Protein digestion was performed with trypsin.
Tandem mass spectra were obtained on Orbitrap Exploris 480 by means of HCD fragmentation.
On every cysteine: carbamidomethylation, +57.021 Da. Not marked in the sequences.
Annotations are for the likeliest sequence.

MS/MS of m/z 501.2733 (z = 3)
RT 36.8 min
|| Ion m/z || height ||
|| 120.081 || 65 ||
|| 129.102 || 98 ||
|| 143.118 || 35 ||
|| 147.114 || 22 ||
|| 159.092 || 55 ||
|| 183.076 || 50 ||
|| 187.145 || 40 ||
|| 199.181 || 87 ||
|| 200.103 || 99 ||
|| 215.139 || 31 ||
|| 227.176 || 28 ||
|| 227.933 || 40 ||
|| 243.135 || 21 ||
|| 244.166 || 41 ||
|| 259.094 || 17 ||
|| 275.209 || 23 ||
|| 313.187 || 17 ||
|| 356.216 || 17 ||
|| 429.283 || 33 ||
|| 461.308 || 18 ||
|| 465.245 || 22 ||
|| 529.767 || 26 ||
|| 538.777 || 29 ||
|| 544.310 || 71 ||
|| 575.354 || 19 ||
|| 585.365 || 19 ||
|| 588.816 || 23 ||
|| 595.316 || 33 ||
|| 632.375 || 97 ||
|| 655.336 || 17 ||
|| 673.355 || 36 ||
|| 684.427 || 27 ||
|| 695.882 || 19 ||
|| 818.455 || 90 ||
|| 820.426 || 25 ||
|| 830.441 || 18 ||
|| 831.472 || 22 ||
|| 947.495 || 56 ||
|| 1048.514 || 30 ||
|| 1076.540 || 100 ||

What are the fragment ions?
y9+ = 1076.540; b2+ = 200.103; y1-H2O+ = 129.102; y6+ = 632.375; y7+ = 818.455; internal LI-CO = 199.181; y8+ = 947.495; imm(W) = 159.092; b2-NH3+ = 183.076; y10++ = 595.316; internal IE-CO = 215.139; y9++ = 538.777; internal LI = 227.176; y9-H2O++ = 529.767; y2+ = 275.209; y8-H2O++ = 465.245; y1+ = 147.114; internal IE = 243.135; y5+ = 575.354; y4+ = 461.308; b3+ = 313.187; internal EE = 259.094; internal LIE = 356.216

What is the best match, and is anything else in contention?
AQLIEEWGNSVKK (prob. 99%)

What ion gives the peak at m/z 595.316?
What appears at m/z 595.316 is y10++, namely the last 10 residues (IEEWGNSVKK), charge 2+.

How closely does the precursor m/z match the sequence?
The calculated value is m/z 501.2718, and the resulting error is +2.9 ppm.

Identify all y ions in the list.
y1, y2, y4, y5, y6, y7, y8, y9 and y10.

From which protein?
Neuroserpin (Serpini1, G5AMJ5, Heterocephalus glaber), residues 273 to 285.